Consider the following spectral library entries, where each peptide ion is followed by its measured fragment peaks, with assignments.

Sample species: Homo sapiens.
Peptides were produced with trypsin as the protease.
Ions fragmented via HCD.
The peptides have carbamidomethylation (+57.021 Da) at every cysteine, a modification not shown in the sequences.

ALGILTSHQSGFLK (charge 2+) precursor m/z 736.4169
110.072	16	imm(H)
120.081	69	imm(F)
127.087	22	?
129.102	163	y1-H2O+
130.086	128	y1-NH3+
136.076	17	?
143.118	205	internal LG-CO
147.113	232	y1+
157.133	350	a2+
171.112	60	internal LG
185.128	277	b2+
197.128	18	internal LT-H2O
215.139	24	internal LT
226.118	19	?
239.176	18	?
242.150	766	b3+
242.186	24	y2-H2O+
253.190	24	?
260.196	179	y2+
276.165	18	?
284.008	49	?
284.197	141	internal LGI
289.161	55	?
309.228	18	?
313.024	101	?
325.189	17	?
327.238	612	a4+
353.156	18	internal SHQ
355.234	494	b4+
385.245	16	internal GILT
401.180	16	?
407.267	19	y3+
408.722	19	y7++
423.297	42	?
438.269	57	?
440.323	119	a5+
452.237	66	y8++
456.280	47	?
464.286	67	y4+
468.320	91	b5+
472.279	89	?
502.759	155	y9++
509.991	24	?
517.276	19	?
533.287	21	b11++
541.370	22	a6+
550.294	45	y10-H2O++
551.316	175	y5+
559.300	414	y10++
567.289	49	?
567.778	18	?
569.362	18	b6+
592.826	19	?
593.322	23	?
615.846	103	y11++
626.343	18	?
635.352	43	y12-H2O++
644.356	572	y12++
661.364	20	y6-H2O+
662.353	98	y6-NH3+
674.313	20	?
675.339	58	?
679.377	171	y6+
700.899	138	y13++
715.403	17	?
718.900	65	?
727.414	126	prec-H2O++
745.322	42	?
746.381	79	?
757.362	21	?
765.463	23	a8+
787.396	59	?
793.464	19	b8+
816.434	304	y7+
830.418	23	?
837.402	50	?
840.405	16	?
841.398	19	?
858.410	114	?
885.448	42	y8-H2O+
903.466	531	y8+
921.515	68	b9+
971.496	109	?
973.505	146	?
986.505	58	y9-H2O+
1004.515	958	y9+
1009.547	22	?
1028.516	53	?
1065.562	58	b11+
1099.587	79	y10-H2O+
1117.601	999	y10+
1133.537	44	?
1141.592	74	?
1184.618	24	?
1185.639	25	?
1187.550	50	?
1212.638	209	b12+
1270.693	22	?
1287.706	294	y12+
1325.711	141	b13+
Probability: 99%

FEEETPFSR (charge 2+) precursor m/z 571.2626
110.071	71	?
116.070	22	?
120.081	932	imm(F)
120.595	22	?
129.103	315	?
130.086	29	?
136.076	59	?
143.118	39	?
147.112	37	?
157.133	29	?
159.092	42	?
166.612	28	?
172.385	32	?
175.119	315	y1+
183.114	33	?
183.149	37	?
186.092	85	?
187.146	61	?
201.123	65	?
207.114	50	?
219.061	38	?
228.064	44	?
228.135	37	?
241.082	62	internal EE-H2O
242.186	41	?
245.129	45	internal PF
249.123	845	a2+
251.152	38	?
253.640	75	y4++
259.094	51	internal EE
262.152	157	y2+
272.174	47	?
277.119	454	b2+
284.010	209	?
353.650	50	?
356.499	53	?
406.167	60	?
409.220	45	y3+
454.246	50	?
506.273	715	y4+
507.968	77	?
552.825	75	?
605.303	53	?
607.319	437	y5+
637.260	51	?
718.351	77	y6-H2O+
736.362	310	y6+
741.773	49	?
744.418	64	?
822.402	47	?
847.394	77	y7-H2O+
865.405	999	y7+
873.488	56	?
976.438	95	y8-H2O+
994.443	181	y8+
Probability: 99%

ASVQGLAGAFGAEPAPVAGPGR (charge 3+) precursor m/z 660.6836
120.082	184	imm(F)
129.067	41	internal AG
141.103	119	internal PA-CO
155.082	27	internal GP
169.098	125	internal PA
169.134	211	internal PV-CO
175.120	32	y1+
186.089	17	internal QG
187.108	10	internal SV
197.129	139	internal PV
200.104	19	internal AGA
201.088	54	internal AE
205.098	42	internal FG
227.103	18	internal EP
228.136	52	internal VQ
231.114	25	?
240.135	59	b3-H2O+
257.125	18	?
258.108	28	internal GAE
266.150	17	internal PAP
268.167	60	internal APV
269.164	38	?
276.135	52	internal GAF
280.131	17	?
282.146	25	?
283.143	17	internal AGPG
294.952	20	?
297.157	32	?
299.172	29	internal QGL
302.151	22	?
312.168	34	y3-NH3+
319.178	18	?
325.189	32	internal PVAG
327.192	380	y7++
329.195	53	y3+
337.152	22	?
339.204	19	internal APVA
353.183	35	?
354.179	66	?
359.174	26	?
365.219	18	internal PAPV
368.196	25	b4-H2O+
369.191	40	y4-NH3+
370.209	25	internal QGLA
376.199	23	?
377.186	18	?
386.216	210	y4+
404.195	43	?
405.178	37	internal FGAE
410.199	39	?
411.241	43	y9++
411.738	20	?
422.210	18	?
430.210	18	?
436.258	22	internal PAPVA
440.226	39	y5-NH3+
444.188	17	?
448.253	20	?
450.235	18	?
457.254	563	y5+
467.264	80	?
475.233	18	?
476.251	19	?
480.259	21	?
481.240	33	?
488.217	22	?
493.277	18	internal PAPVAG
515.228	25	?
521.276	26	?
533.237	21	?
538.302	71	b6-H2O+
556.322	155	y6+
586.268	22	?
593.343	21	?
595.327	22	?
604.268	34	?
609.337	22	b7-H2O+
627.341	34	?
636.351	23	y7-NH3+
653.376	771	y7+
666.362	56	b8-H2O+
684.368	27	b8+
710.394	16	?
724.414	93	y8+
737.394	48	b9-H2O+
755.407	81	b9+
766.351	20	?
804.447	21	y9-NH3+
813.424	16	?
821.467	999	y9+
822.629	10	?
884.462	20	b10-H2O+
902.462	16	?
929.412	20	?
932.495	20	y10-H2O+
941.487	23	b11-H2O+
950.510	57	y10+
959.499	37	b11+
1078.573	25	y12+
1097.502	16	?
Probability: 99%